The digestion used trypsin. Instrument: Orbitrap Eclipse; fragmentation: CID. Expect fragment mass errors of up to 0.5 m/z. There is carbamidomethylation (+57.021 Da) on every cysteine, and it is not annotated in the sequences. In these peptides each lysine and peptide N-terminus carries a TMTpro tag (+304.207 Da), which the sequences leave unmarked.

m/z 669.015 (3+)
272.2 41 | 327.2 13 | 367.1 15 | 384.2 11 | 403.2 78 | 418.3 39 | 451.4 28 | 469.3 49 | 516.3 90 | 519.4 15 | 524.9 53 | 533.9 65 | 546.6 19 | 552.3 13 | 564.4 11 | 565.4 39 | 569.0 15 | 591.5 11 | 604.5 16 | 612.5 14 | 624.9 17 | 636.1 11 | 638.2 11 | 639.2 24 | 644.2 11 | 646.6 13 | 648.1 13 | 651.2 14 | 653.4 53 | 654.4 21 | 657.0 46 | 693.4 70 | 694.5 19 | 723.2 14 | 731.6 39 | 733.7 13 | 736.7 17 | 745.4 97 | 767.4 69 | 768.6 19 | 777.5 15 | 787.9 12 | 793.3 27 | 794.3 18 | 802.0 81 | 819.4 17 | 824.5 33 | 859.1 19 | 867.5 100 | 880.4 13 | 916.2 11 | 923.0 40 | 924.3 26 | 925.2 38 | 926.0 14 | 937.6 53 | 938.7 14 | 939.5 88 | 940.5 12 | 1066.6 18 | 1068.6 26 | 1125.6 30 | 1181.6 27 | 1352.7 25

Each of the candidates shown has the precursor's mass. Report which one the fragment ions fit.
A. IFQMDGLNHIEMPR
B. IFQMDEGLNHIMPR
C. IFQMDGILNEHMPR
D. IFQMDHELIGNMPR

Choice B, IFQMDEGLNHIMPR. Ion types: b and y; matched: 16 for A, 28 for B, 16 for C and 16 for D.

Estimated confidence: 0.99
Assignments: 272.2 y2 | 327.2 y5(2+) | 384.2 y6(2+) | 403.2 y3 | 418.3 b1 | 469.3 y8(2+) | 516.3 y4 | 533.9 y9(2+) | 565.4 b2 | 591.5 y10(2+) | 653.4 y5 | 654.4 y5 13C | 657.0 y11(2+) | 693.4 b3 | 694.5 b3 13C | 745.4 b10(2+) | 767.4 y6 | 768.6 y6 13C | 802.0 b11(2+) | 824.5 b4 | 867.5 b12(2+) | 880.4 y7 | 916.2 b13(2+) | 937.6 y8 | 938.7 y8 13C | 939.5 b5 | 940.5 b5 13C | 1066.6 y9 | 1068.6 b6 | 1125.6 b7 | 1181.6 y10 | 1352.7 b9